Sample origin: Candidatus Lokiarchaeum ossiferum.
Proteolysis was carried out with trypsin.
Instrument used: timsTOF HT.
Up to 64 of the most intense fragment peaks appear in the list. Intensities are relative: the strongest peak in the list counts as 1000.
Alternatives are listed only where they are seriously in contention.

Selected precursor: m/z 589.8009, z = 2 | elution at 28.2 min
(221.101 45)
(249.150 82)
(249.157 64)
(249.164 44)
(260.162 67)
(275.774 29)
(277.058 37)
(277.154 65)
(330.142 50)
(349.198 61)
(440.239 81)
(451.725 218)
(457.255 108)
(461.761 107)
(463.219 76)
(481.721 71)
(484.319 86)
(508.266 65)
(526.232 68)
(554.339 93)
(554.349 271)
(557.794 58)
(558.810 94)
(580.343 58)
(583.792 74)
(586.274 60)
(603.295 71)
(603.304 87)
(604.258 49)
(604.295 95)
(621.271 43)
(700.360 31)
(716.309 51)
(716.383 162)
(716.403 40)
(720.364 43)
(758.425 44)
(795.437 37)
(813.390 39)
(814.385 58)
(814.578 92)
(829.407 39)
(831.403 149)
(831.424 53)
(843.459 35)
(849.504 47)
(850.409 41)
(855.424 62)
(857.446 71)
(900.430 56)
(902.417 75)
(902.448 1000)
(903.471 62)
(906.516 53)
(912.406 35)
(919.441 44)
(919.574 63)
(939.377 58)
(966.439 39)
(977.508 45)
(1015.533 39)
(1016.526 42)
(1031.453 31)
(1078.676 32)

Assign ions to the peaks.
y(3) +HQR 440.239
y(4) +Y 603.304
y(5) +I 716.383
y(6) +D 831.403
y(7) +A 902.448
y(7)++ 451.725
y(8) +I 1015.533
y(8)++ 508.266
b(2) +YI 277.154
b(4) +AD 463.219
y(4)-NH3 586.274
y(6)-H2O 813.390
y(6)-NH3 814.385
a(2) 249.157

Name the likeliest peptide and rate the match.
1) YIADIYHQR, 0.99

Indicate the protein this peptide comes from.
Phosphoserine phosphatase (NEF87_004048, A0ABY6HWM6), residues 328 to 336.

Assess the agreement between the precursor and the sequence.
The expected m/z is 589.8013, making the error -0.6 ppm.

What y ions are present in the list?
y3, y4, y5, y6, y7 and y8.

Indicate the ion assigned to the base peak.
What appears at m/z 902.448 is y(7), namely the last 7 residues (ADIYHQR), charge 1+.